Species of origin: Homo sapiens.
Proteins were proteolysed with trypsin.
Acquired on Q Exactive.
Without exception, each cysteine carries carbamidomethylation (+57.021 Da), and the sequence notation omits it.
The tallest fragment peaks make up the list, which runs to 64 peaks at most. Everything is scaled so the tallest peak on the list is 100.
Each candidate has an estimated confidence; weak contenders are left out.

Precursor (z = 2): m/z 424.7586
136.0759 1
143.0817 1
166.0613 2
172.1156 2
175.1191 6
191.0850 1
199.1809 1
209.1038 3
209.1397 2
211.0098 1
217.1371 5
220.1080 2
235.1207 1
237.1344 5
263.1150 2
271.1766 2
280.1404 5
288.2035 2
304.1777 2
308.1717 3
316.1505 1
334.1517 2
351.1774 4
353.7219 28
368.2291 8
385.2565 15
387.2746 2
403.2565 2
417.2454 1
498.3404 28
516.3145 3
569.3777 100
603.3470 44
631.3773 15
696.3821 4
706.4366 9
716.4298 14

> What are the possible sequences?
(carb)-VHAIPLR, probability 0.90

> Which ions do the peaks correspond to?
b_1 = 143.0817 | y_1 = 175.1191 | int. HA = 209.1038 | y_2-17 = 271.1766 | b_2 = 280.1404 | y_2 = 288.2035 | b_3 = 351.1774 | y_6^2 = 353.7219 | y_3-17 = 368.2291 | y_3 = 385.2565 | y_4 = 498.3404 | y_5 = 569.3777 | y_6 = 706.4366

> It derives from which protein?
Guanine nucleotide-binding protein G(I)/G(S)/G(T) subunit beta-2 (GNB2, P62879), residues 90 to 96 (shared; other genes: 2).

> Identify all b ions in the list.
b1, b2 and b3.

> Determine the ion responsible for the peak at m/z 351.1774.
m/z 351.1774 is b_3: the first 3 residues (VHA), charge 1+.

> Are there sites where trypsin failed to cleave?
No missed sites.